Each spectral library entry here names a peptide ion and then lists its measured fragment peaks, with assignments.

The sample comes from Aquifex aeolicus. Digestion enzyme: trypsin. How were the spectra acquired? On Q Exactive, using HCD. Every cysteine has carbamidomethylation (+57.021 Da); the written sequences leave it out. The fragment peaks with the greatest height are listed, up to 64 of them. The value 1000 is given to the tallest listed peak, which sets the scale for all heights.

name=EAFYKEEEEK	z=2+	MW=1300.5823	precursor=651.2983
# m/z | Intensität | Zuordnung
153.82 | 96 | 
155.08 | 119 | 
167.06 | 112 | 
173.09 | 281 | a2
183.07 | 166 | b2-H2O
189.09 | 156 | 
201.09 | 358 | b2
202.08 | 192 | 
230.08 | 284 | 
238.08 | 89 | 
258.11 | 100 | 
258.14 | 317 | y2-H2O
260.20 | 191 | 
276.15 | 317 | y2
283.14 | 123 | 
292.16 | 148 | int. YK
348.16 | 203 | b3
355.07 | 277 | 
356.12 | 156 | 
359.03 | 861 | 
374.13 | 254 | 
392.15 | 508 | 
406.19 | 171 | 
407.26 | 238 | 
429.09 | 210 | 
477.73 | 148 | y7++
507.17 | 135 | 
516.16 | 149 | 
516.23 | 154 | y4-H2O
534.24 | 120 | y4
551.26 | 453 | y8++
553.24 | 123 | 
586.78 | 274 | y9++
633.32 | 220 | 
642.29 | 1000 | precursor-H2O++
645.28 | 124 | y5-H2O
663.29 | 533 | y5
684.68 | 121 | 
791.38 | 482 | y6
954.45 | 644 | y7
955.43 | 138 | 
1096.79 | 123 | 
1101.51 | 270 | y8
1223.90 | 148 | 
//
Conf.: high, 99%

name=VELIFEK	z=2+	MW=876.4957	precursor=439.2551
# m/z | Intensität | Zuordnung
158.09 | 94 | 
167.08 | 129 | 
169.13 | 148 | 
175.12 | 352 | 
183.11 | 119 | 
187.09 | 119 | 
195.08 | 180 | 
197.13 | 163 | 
198.06 | 210 | 
199.18 | 315 | 
201.12 | 1000 | a2
203.08 | 721 | 
204.13 | 155 | 
215.14 | 539 | 
227.18 | 230 | 
228.13 | 92 | 
229.12 | 622 | b2
233.16 | 173 | 
243.13 | 479 | 
246.18 | 124 | 
249.12 | 129 | 
249.16 | 160 | 
258.14 | 200 | y2-H2O
259.07 | 159 | 
260.20 | 177 | 
276.15 | 230 | y2
277.12 | 120 | 
284.14 | 309 | 
293.11 | 96 | 
317.22 | 234 | 
341.22 | 104 | 
342.20 | 139 | b3
356.22 | 184 | int. ELI
374.24 | 89 | 
387.27 | 90 | 
397.22 | 161 | 
397.75 | 99 | 
406.20 | 177 | y3-NH3
406.71 | 165 | 
407.72 | 302 | 
423.22 | 817 | y3
450.25 | 112 | 
453.70 | 153 | 
458.31 | 110 | 
503.29 | 149 | 
521.28 | 355 | 
536.31 | 342 | y4
571.35 | 234 | 
582.30 | 227 | 
587.35 | 90 | 
600.34 | 534 | 
601.39 | 160 | 
618.35 | 184 | 
634.37 | 784 | 
636.36 | 124 | 
649.39 | 779 | y5
651.35 | 165 | 
702.39 | 95 | 
741.38 | 169 | 
760.42 | 96 | y6-H2O
763.41 | 279 | 
764.44 | 376 | 
766.38 | 108 | 
778.44 | 571 | y6
//
Conf.: high, 99%